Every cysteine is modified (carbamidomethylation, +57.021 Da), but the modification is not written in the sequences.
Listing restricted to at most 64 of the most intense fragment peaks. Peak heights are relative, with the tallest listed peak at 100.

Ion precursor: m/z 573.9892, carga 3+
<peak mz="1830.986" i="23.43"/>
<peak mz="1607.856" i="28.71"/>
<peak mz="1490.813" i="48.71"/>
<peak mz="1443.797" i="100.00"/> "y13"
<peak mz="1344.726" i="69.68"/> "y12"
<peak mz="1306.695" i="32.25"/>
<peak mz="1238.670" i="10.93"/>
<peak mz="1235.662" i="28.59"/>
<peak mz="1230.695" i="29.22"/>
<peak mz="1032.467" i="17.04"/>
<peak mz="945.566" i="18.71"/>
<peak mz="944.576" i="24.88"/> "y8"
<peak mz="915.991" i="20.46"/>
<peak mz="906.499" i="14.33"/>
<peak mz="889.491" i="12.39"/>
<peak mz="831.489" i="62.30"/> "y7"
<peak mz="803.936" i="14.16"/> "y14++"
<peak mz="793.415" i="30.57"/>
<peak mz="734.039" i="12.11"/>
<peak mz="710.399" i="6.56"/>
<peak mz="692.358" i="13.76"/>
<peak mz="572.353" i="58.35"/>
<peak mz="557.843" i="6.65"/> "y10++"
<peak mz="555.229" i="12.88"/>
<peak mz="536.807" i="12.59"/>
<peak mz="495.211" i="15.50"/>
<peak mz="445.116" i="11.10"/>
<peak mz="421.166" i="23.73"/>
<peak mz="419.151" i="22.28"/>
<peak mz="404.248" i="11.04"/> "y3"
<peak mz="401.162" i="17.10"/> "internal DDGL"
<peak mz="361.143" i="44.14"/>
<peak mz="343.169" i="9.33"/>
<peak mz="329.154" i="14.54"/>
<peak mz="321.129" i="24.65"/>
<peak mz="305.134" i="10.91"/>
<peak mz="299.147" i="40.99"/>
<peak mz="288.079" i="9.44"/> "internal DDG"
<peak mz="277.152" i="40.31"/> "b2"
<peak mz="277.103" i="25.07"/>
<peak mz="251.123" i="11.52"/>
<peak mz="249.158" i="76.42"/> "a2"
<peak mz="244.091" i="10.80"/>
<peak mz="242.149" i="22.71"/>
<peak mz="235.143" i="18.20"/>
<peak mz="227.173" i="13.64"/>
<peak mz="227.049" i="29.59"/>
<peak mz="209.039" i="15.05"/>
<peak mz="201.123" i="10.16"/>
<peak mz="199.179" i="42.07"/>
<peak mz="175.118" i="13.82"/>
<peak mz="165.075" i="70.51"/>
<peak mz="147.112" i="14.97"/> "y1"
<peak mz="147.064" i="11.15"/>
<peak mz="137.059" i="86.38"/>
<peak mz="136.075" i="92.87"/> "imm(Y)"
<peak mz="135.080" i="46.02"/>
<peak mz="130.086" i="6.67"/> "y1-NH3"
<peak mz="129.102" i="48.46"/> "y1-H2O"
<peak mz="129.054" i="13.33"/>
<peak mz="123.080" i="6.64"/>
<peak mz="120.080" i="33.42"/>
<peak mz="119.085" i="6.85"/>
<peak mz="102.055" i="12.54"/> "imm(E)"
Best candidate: IYVDDGLISLQVKEK
Certainty: 0.99
Close rivals: none in contention
Modified residues: none; Formula: C78H130N18O25; Theoretical neutral mass: 1718.9455 Da; Matched intensity: 35%; Protein: Pyruvate kinase PKM (Pkm, P52480); Protein positions: 174-188; Protein's organism: Mus musculus; Neutral mass: 1718.946 Da; Order not fixed by the main ion series: G6-L7, S9-V12, K13-E14

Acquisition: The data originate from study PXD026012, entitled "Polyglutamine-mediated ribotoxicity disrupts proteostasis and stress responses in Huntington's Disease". The study covers Homo sapiens and Mus musculus. Sample conditions: method: HCD, Orbitrap MS/MS peak list (MaxQuant). Proteins were cut into peptides with trypsin. Where isotope peaks gave a fragment's charge, it was converted to its singly charged m/z.